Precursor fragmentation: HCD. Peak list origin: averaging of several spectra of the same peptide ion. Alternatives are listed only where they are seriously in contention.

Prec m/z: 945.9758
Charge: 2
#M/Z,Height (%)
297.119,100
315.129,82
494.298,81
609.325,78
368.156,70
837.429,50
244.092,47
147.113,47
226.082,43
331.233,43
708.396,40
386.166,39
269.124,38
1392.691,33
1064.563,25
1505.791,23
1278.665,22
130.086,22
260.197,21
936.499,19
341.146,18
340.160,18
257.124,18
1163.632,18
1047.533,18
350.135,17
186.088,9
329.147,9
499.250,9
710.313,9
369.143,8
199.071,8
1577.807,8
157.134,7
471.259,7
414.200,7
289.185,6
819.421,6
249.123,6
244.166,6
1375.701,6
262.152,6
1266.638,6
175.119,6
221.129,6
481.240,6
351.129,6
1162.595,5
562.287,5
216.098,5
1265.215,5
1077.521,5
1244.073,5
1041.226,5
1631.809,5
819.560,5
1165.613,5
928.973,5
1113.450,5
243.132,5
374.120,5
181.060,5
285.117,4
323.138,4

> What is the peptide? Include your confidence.
ENAALNDVQVEVN(+0.98)YAIK (prob. 0.99)

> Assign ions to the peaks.
y1 147.113
y2 260.197
y3 331.233
y4 494.298
y5 609.325
y6 708.396
y7 837.429
y8 936.499
y9 1064.563
y10 1163.632
y11 1278.665
y12 1392.691
y13 1505.791
b2 244.092
b3 315.129
b4 386.166
b5 499.250
y1-NH3 130.086
y7-H2O 819.421
y9-NH3 1047.533
b2-H2O 226.082
b3-H2O 297.119
b4-H2O 368.156
b4-NH3 369.143
b5-H2O 481.240
b7-H2O 710.313
a2 216.098
a5 471.259
NA internal 186.088
NAA internal 257.124
NDV internal 329.147
N(+0.98)YA internal 350.135
ALND internal 414.200

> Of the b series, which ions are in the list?
b2, b3, b4 and b5.